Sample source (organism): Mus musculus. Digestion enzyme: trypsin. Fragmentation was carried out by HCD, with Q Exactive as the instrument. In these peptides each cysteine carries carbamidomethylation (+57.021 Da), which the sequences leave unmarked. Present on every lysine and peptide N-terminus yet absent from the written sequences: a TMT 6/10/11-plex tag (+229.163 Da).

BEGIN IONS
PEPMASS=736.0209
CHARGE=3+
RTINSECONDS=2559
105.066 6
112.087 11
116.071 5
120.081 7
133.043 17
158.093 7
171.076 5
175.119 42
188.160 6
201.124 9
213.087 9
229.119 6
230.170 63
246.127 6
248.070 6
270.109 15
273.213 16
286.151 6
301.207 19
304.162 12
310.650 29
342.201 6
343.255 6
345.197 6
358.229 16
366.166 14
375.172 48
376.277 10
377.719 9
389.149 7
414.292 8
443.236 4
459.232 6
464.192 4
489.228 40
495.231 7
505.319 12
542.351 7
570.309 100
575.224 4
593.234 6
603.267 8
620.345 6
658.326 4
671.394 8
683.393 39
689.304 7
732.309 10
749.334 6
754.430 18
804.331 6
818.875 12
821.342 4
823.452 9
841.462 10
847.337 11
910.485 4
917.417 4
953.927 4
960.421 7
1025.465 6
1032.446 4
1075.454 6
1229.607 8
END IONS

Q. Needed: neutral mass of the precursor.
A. M = (m/z − 1.00728) × 3 = 2205.041 Da.

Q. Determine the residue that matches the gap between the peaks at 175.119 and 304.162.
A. A residue mass of 129.043, that of glutamate (E), matches the observed gap of 129.043.

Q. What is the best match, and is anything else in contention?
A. AGPDLASCLDIDECRER [firm]

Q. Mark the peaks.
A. 112.087 is Imm-R-NH3 | 133.043 is Imm-C(cam) | 158.093 is y1-NH3 | 175.119 is y1 | 201.124 is DL-CO internal | 213.087 is PD internal | 229.119 is DL internal | 230.170 is cleaved tag | 248.070 is SC internal | 270.109 is GPD internal | 273.213 is a1 | 286.151 is y2-H2O | 301.207 is b1 | 304.162 is y2 | 310.650 is y4^2+ | 342.201 is LDI internal | 358.229 is b2 | 366.166 is y5-H2O^2+ | 375.172 is y5^2+ | 389.149 is CLD internal | 443.236 is y3-NH3 | 489.228 is y7^2+ | 570.309 is b4 | 575.224 is ECRE internal | 603.267 is y4-NH3 | 683.393 is b5 | 732.309 is y5-NH3 | 749.334 is y5 | 754.430 is b6 | 818.875 is y13^2+ | 823.452 is b7-H2O | 841.462 is b7 | 847.337 is y6-NH3 | 960.421 is y7-NH3 | 1075.454 is y8-NH3 | 1229.607 is b10

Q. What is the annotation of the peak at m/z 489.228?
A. Peak at m/z 489.228, assigned y7^2+: the last 7 residues (IDECRER), charge 2+.

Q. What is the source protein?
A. Latent-transforming growth factor beta-binding protein 4 (Ltbp4, Q8K4G1), residues 994 to 1010.